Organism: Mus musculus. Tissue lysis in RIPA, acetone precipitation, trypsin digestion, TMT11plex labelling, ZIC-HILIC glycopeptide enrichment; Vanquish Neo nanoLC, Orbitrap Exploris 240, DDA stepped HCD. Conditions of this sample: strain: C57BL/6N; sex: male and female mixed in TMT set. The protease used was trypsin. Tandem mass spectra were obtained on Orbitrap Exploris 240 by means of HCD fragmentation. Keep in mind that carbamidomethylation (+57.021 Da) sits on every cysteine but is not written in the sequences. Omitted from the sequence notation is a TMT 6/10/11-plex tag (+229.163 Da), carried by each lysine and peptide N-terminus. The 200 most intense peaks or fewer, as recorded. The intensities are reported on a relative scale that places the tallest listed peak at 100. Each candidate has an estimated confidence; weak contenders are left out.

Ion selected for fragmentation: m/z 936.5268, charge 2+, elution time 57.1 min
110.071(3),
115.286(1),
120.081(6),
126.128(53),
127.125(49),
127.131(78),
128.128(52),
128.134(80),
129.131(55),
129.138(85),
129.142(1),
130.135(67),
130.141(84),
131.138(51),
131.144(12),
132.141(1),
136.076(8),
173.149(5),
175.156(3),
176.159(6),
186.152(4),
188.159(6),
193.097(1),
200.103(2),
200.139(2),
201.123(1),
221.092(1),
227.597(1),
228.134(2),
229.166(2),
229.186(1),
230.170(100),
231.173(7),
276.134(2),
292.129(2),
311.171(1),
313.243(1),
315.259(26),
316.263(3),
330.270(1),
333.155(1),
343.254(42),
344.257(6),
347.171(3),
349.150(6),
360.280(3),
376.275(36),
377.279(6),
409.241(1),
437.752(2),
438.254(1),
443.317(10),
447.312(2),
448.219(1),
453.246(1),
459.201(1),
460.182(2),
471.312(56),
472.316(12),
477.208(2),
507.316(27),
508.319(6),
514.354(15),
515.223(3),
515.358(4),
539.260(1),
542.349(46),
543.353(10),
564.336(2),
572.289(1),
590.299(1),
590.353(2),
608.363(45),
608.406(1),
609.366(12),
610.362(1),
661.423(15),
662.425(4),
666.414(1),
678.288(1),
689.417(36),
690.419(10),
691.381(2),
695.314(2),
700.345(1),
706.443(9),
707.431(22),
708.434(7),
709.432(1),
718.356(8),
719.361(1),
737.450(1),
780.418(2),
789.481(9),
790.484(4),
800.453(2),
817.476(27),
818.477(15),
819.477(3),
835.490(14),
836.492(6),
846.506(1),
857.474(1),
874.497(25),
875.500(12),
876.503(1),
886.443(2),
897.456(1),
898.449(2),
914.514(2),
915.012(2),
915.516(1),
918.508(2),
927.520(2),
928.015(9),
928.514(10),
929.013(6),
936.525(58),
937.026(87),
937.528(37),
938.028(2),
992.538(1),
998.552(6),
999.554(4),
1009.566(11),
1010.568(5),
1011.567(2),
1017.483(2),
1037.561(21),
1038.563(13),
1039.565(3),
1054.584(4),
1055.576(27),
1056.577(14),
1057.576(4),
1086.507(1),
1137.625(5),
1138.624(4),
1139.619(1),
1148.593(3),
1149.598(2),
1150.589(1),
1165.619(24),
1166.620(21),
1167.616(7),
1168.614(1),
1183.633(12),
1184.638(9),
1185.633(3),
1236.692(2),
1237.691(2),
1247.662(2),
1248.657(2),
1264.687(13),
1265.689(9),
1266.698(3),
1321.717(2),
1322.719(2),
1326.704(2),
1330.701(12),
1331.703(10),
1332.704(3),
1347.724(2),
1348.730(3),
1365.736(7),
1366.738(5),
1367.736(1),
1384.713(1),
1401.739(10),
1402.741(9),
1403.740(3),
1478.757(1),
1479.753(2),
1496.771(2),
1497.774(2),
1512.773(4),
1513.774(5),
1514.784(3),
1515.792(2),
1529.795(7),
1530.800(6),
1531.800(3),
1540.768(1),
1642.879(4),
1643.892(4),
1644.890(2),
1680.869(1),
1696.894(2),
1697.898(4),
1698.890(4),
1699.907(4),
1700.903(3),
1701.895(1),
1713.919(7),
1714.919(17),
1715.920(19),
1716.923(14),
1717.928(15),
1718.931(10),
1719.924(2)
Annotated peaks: y1 at 376.28; y2 at 507.32; y3 at 608.36; y4 at 707.43; y5 at 835.49; y6 at 998.55; y7 at 1055.58; y8 at 1183.63; y9 at 1330.70; y10 at 1401.74; y11 at 1529.80; b1 at 343.25; b2 at 471.31; b3 at 542.35; b4 at 689.42; b5 at 817.48; b6 at 874.50; b7 at 1037.56; b8 at 1165.62; b9 at 1264.69; b10 at 1365.74; b11 at 1496.77; y3-H2O at 590.35; y10-NH3 at 1384.71; y11-NH3 at 1512.77; b5-NH3 at 800.45; b6-NH3 at 857.47; b8-NH3 at 1148.59; b9-NH3 at 1247.66; b10-H2O at 1347.72; b11-H2O at 1478.76; b11-NH3 at 1479.75; a1 at 315.26; a2 at 443.32; a3 at 514.35; a4 at 661.42; a5 at 789.48; a6 at 846.51; a7 at 1009.57; a8 at 1137.63; a9 at 1236.69; p-H2O++ at 927.52; p-NH3++ at 928.02; p++ at 936.53; int GY-CO at 193.10; int QA at 200.10; int QV-CO at 200.14; int VT at 201.12; int GY at 221.09; int QV at 228.13; int FQ at 276.13; int YQ at 292.13; int FQG at 333.16; int QAF at 347.17; int QGY at 349.15; int GYQV at 448.22; int QGYQ at 477.21; imm(F) at 120.08; imm(Y) at 136.08; tag ion at 230.17; reporter ion at 126.13; reporter ion at 127.13; reporter ion at 127.13; reporter ion at 128.13; reporter ion at 128.13; reporter ion at 129.13; reporter ion at 129.14; reporter ion at 129.14; reporter ion at 130.14; reporter ion at 130.14; reporter ion at 131.14; reporter ion at 131.14; reporter ion 13C at 132.14; tag ion 13C at 231.17; a1 13C at 316.26; b1 13C at 344.26; y1 13C at 377.28; b2 13C at 472.32; y2 13C at 508.32; a3 13C at 515.36; b3 13C at 543.35; y3 13C at 609.37; a4 13C at 662.43; b4 13C at 690.42; y4 13C at 708.43; y4 13C2 at 709.43; a5 13C at 790.48; b5 13C at 818.48; b5 13C2 at 819.48; y5 13C at 836.49; b6 13C at 875.50; b6 13C2 at 876.50; p-NH3++ 13C at 928.51; p-NH3++ 13C2 at 929.01; p++ 13C at 937.03; p++ 13C2 at 937.53; p++ 13C3 at 938.03; y6 13C at 999.55; a7 13C at 1010.57; a7 13C2 at 1011.57; b7 13C at 1038.56; b7 13C2 at 1039.57; y7 13C at 1056.58; y7 13C2 at 1057.58; a8 13C at 1138.62; a8 13C2 at 1139.62; b8-NH3 13C at 1149.60; b8 13C at 1166.62; b8 13C2 at 1167.62; b8 13C3 at 1168.61; y8 13C at 1184.64; y8 13C2 at 1185.63; a9 13C at 1237.69; b9-NH3 13C at 1248.66; b9 13C at 1265.69; b9 13C2 at 1266.70; y9 13C at 1331.70; y9 13C2 at 1332.70; b10-H2O 13C at 1348.73; b10 13C at 1366.74; b10 13C2 at 1367.74; y10 13C at 1402.74; y10 13C2 at 1403.74; b11 13C at 1497.77; y11-NH3 13C at 1513.77; y11-NH3 13C2 at 1514.78; y11-NH3 13C3 at 1515.79; y11 13C at 1530.80; y11 13C2 at 1531.80
Leading candidate: LQAFQGYQVTMK
Estimated probability: 99%
Alternative assignments: none in contention
Modifications: only the fixed ones
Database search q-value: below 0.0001
Source protein: Ornithine transcarbamylase, mitochondrial (Otc, P11725)
Protein positions: 278-289
Measured neutral mass: 1871.039 Da